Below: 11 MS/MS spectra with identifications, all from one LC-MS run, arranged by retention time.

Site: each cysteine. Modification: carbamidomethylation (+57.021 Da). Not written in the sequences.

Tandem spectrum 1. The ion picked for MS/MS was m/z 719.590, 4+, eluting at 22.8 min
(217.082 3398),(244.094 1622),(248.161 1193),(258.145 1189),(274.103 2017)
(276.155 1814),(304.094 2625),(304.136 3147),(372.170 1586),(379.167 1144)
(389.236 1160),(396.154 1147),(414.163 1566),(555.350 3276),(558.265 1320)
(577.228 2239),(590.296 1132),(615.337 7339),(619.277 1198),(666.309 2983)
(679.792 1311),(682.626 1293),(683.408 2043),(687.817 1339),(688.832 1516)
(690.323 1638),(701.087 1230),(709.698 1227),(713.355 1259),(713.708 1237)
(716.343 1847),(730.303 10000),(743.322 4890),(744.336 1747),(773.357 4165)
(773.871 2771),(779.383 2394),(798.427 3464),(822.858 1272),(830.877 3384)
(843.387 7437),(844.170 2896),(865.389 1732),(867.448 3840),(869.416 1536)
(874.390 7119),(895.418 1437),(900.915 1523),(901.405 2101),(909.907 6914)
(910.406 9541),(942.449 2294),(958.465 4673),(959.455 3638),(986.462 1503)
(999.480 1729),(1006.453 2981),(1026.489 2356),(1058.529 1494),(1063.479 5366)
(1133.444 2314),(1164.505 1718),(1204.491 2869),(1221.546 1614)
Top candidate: KIEALQDCVASDNGTNDSARDPELEK
Est. probability: 0.99
Monoisotopic mass: 2874.3301 Da
Cleavages seen: 14 of 25
Protein: Arginine--tRNA ligase, cytoplasmic (PMEA_00012095, A0AAU9WTU9)
Residues: 74-99
Order taken from the database: K1-L5, T15-D21, P22-E23
Identified fragments: b25³⁺ (910.406); y5 (615.337); y16²⁺ (874.390); y17²⁺ (909.907); b8 (958.465); y14²⁺ (773.357); y18²⁺ (959.455); b7 (798.427); y15²⁺ (830.877); b5 (555.350); y17-NH3²⁺ (901.405); b6 (683.408); ASD internal (274.103); y13²⁺ (716.343); y2 (276.155); y16-H2O²⁺ (865.389); y17-H2O²⁺ (900.915); y12²⁺ (687.817); y2-H2O (258.145); y3 (389.236)

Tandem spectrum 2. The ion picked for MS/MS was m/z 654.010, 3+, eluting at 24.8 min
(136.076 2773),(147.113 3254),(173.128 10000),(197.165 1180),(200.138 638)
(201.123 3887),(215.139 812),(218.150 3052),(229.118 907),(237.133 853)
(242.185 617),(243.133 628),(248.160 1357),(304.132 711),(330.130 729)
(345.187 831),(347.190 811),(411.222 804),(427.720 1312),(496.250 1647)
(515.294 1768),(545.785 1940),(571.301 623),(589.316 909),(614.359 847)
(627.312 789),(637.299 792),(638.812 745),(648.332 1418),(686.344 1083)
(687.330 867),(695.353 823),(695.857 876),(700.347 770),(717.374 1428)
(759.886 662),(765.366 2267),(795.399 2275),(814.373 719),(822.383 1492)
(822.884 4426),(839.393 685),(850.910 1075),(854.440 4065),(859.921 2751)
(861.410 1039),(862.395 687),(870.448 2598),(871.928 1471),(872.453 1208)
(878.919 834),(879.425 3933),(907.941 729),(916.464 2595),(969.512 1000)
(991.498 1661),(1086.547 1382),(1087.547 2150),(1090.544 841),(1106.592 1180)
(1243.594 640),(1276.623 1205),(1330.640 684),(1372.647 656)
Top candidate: KLEAELADVHHQLEEAK
Est. probability: 0.99
Monoisotopic mass: 1959.0062 Da
Cleavages seen: 14 of 16
Order taken from the database: A7-D8, L13-E14
Identified fragments: y7 (854.440); y2-NH3 (201.123); y1 (147.113); y2 (218.150); y15²⁺ (859.921); b8 (870.448); y16²⁺ (916.464); y14²⁺ (795.399); y9²⁺ (545.785); y8 (991.498); y8²⁺ (496.250); b15²⁺ (871.928); y6 (717.374); prec-NH3³⁺ (648.332); y7²⁺ (427.720); y11 (1276.623); b10 (1106.592); b12²⁺ (686.344); y15-H2O²⁺ (850.910); b9 (969.512); y5 (589.316); y12²⁺ isotope (695.857); VH internal (237.133); y9 (1090.544); y12²⁺ (695.353); LE-CO internal (215.139); y3 (347.190); y6-NH3 (700.347); y11²⁺ (638.812); EAE internal (330.130); y16-NH3²⁺ (907.941); y13²⁺ (759.886); y2-H2O (200.138); LE internal (243.133); b5 (571.301); b2 (242.185)

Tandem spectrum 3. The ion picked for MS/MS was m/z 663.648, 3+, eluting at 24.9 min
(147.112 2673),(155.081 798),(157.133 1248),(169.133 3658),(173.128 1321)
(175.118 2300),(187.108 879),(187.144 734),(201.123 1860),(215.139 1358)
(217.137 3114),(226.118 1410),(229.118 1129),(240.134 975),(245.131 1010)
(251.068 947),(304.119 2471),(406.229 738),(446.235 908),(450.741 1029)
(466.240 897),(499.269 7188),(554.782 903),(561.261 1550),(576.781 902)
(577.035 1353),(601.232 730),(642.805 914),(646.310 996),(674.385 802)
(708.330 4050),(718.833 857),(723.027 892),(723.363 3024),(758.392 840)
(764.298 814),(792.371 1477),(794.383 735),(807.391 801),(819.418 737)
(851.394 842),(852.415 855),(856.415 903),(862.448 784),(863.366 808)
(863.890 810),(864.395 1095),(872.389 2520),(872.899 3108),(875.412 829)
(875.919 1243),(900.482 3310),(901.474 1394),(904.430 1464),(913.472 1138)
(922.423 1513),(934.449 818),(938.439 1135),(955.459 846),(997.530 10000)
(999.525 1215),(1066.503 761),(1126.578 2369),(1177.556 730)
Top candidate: LMEEM[Oxidation]NVEPPEELREK
Est. probability: 0.99
Monoisotopic mass: 1987.9231 Da
Cleavages seen: 8 of 15
Protein: Uncharacterized protein (pdam_00009557, A0A3M6UQ92)
Residues: 159-174
Order taken from the database: E3-N6, P10-E11, E12-E15
Identified fragments: y8 (997.530); y8²⁺ (499.269); y7 (900.482); a2 (217.137); y14²⁺ (872.899); y1 (147.112); y9 (1126.578); y15²⁺ (938.439); y14-NH3²⁺ (864.395); y7²⁺ (450.741); b2 (245.131); y9-H2O²⁺ (554.782); b6 (764.298); y14-H2O²⁺ (863.890); b7 (863.366); y5 (674.385)

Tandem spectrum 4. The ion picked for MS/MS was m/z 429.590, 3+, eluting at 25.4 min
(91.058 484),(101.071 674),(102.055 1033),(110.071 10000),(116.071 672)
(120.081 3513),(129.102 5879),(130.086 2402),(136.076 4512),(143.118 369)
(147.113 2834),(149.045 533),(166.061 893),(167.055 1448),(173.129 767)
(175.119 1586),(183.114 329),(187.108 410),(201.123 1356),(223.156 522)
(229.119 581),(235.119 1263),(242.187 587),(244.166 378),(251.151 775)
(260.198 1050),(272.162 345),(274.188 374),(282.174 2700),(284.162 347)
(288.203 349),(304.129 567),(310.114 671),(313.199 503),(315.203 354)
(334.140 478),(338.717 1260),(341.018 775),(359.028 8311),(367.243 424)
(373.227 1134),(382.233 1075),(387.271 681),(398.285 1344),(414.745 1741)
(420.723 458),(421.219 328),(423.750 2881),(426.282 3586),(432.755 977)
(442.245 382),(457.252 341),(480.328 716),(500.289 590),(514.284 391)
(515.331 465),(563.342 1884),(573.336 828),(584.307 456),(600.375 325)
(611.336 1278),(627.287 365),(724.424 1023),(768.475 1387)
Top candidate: RGVIHLSTYLK
Est. probability: 0.99
Monoisotopic mass: 1285.7507 Da
Cleavages seen: 8 of 10
Order taken from the database: R1-V3
Identified fragments: Imm-H (110.071); y1-H2O (129.102); Imm-Y (136.076); b4 (426.282); b8-H2O²⁺ (423.750); y1 (147.113); b5²⁺ (282.174); y1-NH3 (130.086); b5 (563.342); LS internal (201.123); a4 (398.285); y5 (611.336); b6²⁺ (338.717); b7-H2O²⁺ (373.227); b7²⁺ (382.233); y2 (260.198); y6 (724.424); b8²⁺ (432.755); IH internal (251.151); LS-CO internal (173.129); y2-H2O (242.187); IH-CO internal (223.156); b3 (313.199); b9²⁺ (514.284); LS-H2O internal (183.114)

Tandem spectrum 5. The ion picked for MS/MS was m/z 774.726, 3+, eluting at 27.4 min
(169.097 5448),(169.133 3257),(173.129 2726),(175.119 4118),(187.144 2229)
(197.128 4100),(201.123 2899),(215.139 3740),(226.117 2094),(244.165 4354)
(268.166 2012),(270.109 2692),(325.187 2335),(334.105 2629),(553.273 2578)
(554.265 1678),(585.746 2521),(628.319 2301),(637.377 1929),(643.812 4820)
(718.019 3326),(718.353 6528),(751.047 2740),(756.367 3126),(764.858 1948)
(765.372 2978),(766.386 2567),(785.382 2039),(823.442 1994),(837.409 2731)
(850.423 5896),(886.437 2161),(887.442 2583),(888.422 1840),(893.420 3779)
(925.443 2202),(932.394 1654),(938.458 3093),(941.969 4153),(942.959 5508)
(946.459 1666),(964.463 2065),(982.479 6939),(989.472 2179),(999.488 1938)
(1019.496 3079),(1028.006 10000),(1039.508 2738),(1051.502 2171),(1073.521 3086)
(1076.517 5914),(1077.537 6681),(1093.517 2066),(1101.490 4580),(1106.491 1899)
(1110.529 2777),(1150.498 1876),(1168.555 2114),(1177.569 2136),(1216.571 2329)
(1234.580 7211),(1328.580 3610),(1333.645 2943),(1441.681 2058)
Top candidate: APVGLVTDKICETDADNTFKK
Est. probability: 0.99
Monoisotopic mass: 2321.1573 Da
Cleavages seen: 11 of 20
Order taken from the database: T7-D8, K9-I10, D14-K21
Identified fragments: y18²⁺ (1028.006); y19²⁺ (1077.537); y16²⁺ (942.959); b2 (169.097); y15²⁺ (893.420); y11 (1328.580); y8 (938.458); y18-NH3²⁺ (1019.496); y20³⁺ (751.047); y9 (1039.508); b4 (325.187); y10 (1168.555); y13²⁺ (785.382); b3 (268.166); y17²⁺ (999.488)

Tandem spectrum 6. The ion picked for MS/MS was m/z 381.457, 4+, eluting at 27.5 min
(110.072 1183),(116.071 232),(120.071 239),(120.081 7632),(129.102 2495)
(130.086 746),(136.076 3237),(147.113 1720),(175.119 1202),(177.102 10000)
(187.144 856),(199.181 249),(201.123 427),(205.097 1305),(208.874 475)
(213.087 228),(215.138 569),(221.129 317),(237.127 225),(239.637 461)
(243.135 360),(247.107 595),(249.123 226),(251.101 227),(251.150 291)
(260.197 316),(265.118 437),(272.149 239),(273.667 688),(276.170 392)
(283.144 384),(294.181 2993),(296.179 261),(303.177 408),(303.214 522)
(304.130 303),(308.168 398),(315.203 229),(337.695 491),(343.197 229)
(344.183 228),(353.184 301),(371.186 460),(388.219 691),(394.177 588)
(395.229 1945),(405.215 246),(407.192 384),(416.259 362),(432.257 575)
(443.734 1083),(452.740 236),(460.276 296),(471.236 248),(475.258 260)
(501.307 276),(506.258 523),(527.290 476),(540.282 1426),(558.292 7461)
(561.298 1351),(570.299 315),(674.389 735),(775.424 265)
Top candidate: YKDVLETLEEKR
Est. probability: 0.99
Monoisotopic mass: 1521.8039 Da
Cleavages seen: 9 of 11
Order taken from the database: Y1-D3
Identified fragments: Imm-Y (136.076); y4 (561.298); y1 (175.119); y7-H2O²⁺ (443.734); y5 (674.389); y6²⁺ (388.219); y3 (432.257); b4 (506.258); y2 (303.214); y5²⁺ (337.695); b3 (407.192); y6 (775.424); y4-H2O²⁺ (272.149); y7²⁺ (452.740)

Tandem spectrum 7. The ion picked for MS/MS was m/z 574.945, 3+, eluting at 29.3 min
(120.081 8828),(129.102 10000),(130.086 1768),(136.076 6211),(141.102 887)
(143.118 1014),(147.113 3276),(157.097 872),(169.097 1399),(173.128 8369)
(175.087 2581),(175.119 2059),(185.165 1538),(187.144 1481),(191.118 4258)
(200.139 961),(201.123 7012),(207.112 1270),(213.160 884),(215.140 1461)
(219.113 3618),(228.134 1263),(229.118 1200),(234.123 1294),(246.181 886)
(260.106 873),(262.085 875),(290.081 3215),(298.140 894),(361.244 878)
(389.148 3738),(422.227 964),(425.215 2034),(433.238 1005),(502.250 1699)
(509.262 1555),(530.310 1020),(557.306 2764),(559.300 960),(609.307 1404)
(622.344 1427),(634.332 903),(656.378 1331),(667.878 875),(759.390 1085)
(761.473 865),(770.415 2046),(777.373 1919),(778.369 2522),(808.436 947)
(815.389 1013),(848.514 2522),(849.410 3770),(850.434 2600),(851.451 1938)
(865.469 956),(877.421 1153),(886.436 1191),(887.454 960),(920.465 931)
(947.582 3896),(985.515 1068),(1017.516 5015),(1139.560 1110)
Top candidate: AFVCEVPAPGHTFYK
Est. probability: 0.90
Monoisotopic mass: 1721.8236 Da
Cleavages seen: 5 of 14
Protein: Uncharacterized protein (PMEA_00034785, A0AAU9W7U9)
Residues: 888-902
Order taken from the database: A1-F2, V3-V6, P9-Y14
Identified fragments: y1-H2O (129.102); Imm-F (120.081); Imm-Y (136.076); y9 (1017.516); a2 (191.118); VCE internal (389.148); b2 (219.113); y1 (147.113); y7²⁺ (425.215); y1-NH3 (130.086); y13³⁺ (502.250); y9²⁺ (509.262); y8 (920.465)

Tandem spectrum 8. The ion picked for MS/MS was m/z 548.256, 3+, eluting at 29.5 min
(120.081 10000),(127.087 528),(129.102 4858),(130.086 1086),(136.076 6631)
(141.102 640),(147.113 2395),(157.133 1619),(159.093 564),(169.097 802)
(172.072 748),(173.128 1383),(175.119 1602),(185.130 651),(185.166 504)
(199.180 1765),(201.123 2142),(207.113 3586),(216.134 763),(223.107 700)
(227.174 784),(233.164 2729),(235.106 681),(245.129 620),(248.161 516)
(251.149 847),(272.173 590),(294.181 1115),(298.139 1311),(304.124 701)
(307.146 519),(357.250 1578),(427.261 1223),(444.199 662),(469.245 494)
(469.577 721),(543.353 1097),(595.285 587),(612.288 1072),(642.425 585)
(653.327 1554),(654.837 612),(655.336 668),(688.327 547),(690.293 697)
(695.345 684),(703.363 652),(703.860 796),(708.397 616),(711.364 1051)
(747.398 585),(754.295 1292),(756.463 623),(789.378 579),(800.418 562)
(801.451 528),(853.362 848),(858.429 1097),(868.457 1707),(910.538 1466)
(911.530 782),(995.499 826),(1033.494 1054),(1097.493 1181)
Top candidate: FLGNNPFVYM[Oxidation]HCK
Est. probability: 0.99
Monoisotopic mass: 1641.7432 Da
Cleavages seen: 6 of 12
Order taken from the database: F1-N5, P6-F7, Y9-M10
Identified fragments: Imm-F (120.081); Imm-Y (136.076); y1-H2O (129.102); a2 (233.164); y1 (147.113); y5 (754.295); y8 (1097.493); y1-NH3 (130.086); y8-CH4SO (1033.494); y6 (853.362); y3 (444.199); y2 (307.146)

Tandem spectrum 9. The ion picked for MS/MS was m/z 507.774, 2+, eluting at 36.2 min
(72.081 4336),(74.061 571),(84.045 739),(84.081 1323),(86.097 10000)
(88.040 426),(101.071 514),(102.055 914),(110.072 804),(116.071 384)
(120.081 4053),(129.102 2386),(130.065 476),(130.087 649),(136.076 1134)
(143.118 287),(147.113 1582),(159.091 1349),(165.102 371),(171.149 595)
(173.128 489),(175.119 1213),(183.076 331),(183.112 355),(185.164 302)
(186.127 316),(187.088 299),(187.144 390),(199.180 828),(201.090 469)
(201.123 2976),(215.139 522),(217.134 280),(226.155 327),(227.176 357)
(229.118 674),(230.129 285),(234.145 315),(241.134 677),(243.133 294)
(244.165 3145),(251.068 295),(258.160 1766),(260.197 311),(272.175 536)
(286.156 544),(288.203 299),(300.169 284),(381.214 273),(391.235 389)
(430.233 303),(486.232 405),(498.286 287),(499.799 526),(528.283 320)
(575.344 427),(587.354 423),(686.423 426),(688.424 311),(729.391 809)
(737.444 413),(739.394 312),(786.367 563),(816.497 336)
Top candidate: WVWIADPK
Est. probability: 0.98
Monoisotopic mass: 1013.5335 Da
Cleavages seen: 4 of 7
Protein: Myosin motor domain-containing protein (pdam_00004233, A0A3M6UH47)
Residues: 30-37
Order taken from the database: W1-V2, W3-I4, A5-D6
Identified fragments: Imm-L/I (86.097); Imm-V (72.081); y2 (244.165); y1-H2O (129.102); a2 (258.160); y1 (147.113); Imm-W (159.091); Imm-K-NH3 (84.081); y6 (729.391); y1-NH3 (130.087); b2 (286.156); WI-CO internal (272.175); Imm-D (88.040); WIAD internal (486.232); y2-H2O (226.155); y4 (430.233); WI internal (300.169)

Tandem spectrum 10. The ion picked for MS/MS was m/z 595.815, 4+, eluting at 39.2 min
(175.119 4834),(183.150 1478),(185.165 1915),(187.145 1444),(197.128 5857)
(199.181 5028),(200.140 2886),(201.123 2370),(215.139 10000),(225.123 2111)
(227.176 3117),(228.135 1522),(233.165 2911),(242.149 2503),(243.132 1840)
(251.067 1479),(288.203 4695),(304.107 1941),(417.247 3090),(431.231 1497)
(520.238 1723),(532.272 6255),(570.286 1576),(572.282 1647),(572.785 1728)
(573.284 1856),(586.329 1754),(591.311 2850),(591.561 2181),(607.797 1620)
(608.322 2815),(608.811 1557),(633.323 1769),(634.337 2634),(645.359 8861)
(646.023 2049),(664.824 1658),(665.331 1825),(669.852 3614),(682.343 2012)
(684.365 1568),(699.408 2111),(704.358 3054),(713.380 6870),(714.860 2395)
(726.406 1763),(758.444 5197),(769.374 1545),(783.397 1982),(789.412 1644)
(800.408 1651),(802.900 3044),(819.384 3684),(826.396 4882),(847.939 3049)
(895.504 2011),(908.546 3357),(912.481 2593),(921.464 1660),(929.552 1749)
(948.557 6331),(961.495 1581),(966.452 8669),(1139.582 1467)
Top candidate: EISDLKDQLAKDEHLIDELR
Est. probability: 0.99
Monoisotopic mass: 2379.2282 Da
Cleavages seen: 16 of 19
Protein: Rootletin-like coiled-coil domain-containing protein (pdam_00009995, A0A3M6V0K0)
Residues: 1322-1341
Order taken from the database: E1-I2, D7-Q8, D12-E13
Identified fragments: a2 (215.139); y5 (645.359); y18³⁺ (713.380); y4 (532.272); y6 (758.444); LI-CO internal (199.181); y1 (175.119); y2 (288.203); y11²⁺ (669.852); LI internal (227.176); y3 (417.247); y14²⁺ (847.939); b14-H2O²⁺ (802.900); AK internal (200.140); prec-H2O⁴⁺ (591.311); y15³⁺ (608.322); y10²⁺ (634.337); QL internal (242.149); IS internal (201.123); prec-NH3⁴⁺ (591.561); b2-H2O (225.123); y16³⁺ (646.023); y7 (895.504); b7-H2O (783.397); b2 (243.132); y12²⁺ (726.406); y9²⁺ (570.286); y17³⁺ (684.365); y9 (1139.582)

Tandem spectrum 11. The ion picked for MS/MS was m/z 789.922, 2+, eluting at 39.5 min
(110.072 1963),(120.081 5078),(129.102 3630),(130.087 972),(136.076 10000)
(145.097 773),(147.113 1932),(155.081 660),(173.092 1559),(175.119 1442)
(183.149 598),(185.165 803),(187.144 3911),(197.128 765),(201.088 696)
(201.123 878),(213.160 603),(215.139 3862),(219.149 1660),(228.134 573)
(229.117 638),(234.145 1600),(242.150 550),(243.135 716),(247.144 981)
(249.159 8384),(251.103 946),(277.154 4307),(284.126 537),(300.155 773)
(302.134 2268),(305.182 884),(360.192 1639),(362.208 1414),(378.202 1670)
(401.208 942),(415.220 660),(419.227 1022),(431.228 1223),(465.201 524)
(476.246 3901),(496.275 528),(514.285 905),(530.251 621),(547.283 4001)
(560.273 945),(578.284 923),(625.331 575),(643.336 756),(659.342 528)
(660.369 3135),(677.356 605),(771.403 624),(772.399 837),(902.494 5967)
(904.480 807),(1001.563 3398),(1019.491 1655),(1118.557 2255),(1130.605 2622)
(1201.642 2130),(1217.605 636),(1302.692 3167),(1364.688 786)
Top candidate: TIFVVDDDATLELK
Est. probability: 0.90
Monoisotopic mass: 1577.8189 Da
Cleavages seen: 5 of 13
Order taken from the database: T1-I2, D6-L13
Identified fragments: Imm-F (120.081); a2 (187.144); b2 (215.139); y1-H2O (129.102); y10 (1118.557); y1 (147.113); y9 (1019.491); b3 (362.208); y1-NH3 (130.087); b7-H2O (772.399); y12 (1364.688); b2-H2O (197.128); ATLE internal (415.220)

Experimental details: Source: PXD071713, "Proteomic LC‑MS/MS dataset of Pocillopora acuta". Material from Pocillopora acuta was analysed. The study asks which coral proteins change at the onset of metamorphosis, from swimming planula to the metamorphosis-committed settler (stage 4). Pools of larvae from distinct brooding Pocillopora acuta parent colonies were sampled at both stages to consider maternal carry-over effects. Sample conditions: material: whole larvae (pool of 10); time: stage 4 settler. Enzyme used for proteolysis: trypsin. Measured on Q Exactive HF (HCD).